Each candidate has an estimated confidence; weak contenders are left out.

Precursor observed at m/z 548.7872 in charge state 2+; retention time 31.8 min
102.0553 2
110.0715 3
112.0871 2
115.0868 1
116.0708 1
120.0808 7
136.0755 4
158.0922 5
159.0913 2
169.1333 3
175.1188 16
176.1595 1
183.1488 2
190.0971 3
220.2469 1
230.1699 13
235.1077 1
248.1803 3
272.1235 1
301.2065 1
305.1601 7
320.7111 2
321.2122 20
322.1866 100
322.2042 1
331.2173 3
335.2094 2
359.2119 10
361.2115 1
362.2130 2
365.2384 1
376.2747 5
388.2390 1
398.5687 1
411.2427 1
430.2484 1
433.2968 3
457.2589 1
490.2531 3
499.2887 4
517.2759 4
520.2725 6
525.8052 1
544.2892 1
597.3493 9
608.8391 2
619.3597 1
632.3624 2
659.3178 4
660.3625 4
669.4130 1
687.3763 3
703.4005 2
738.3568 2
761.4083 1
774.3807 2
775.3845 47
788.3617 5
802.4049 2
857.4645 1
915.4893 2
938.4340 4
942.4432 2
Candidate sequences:
- [TMT6plex]-EMGIDFR 95%
Elemental formula: C45[13C]4H78N11[15N]O14S
Monoisotopic mass: 1095.5586 Da
Error: +1.2 ppm
Matched intensity: 63%
Backbone bonds with an ion: 5 of 6
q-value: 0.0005
Order taken from the database: G3-I4
Labelled peaks: 102.0553 = Imm-E | 112.0871 = Imm-R-17 | 120.0808 = Imm-F | 158.0922 = y1-17 | 175.1188 = y1 | 230.1699 = whole tag | 305.1601 = y2-17 | 322.1866 = y2 | 331.2173 = a1 | 359.2119 = b1 | 490.2531 = b2 | 632.3624 = a4 | 660.3625 = b4 | 738.3568 = y6 | 775.3845 = b5

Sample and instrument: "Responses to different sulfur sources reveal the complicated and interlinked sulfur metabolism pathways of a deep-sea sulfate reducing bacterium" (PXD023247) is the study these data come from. The sample was taken from Oceanidesulfovibrio marinus. Sample conditions: run type: fraction series; strain: CS1; material: cells. Cleavage enzyme: trypsin. The measurements used Q Exactive Plus as the mass spectrometer and HCD for fragmentation.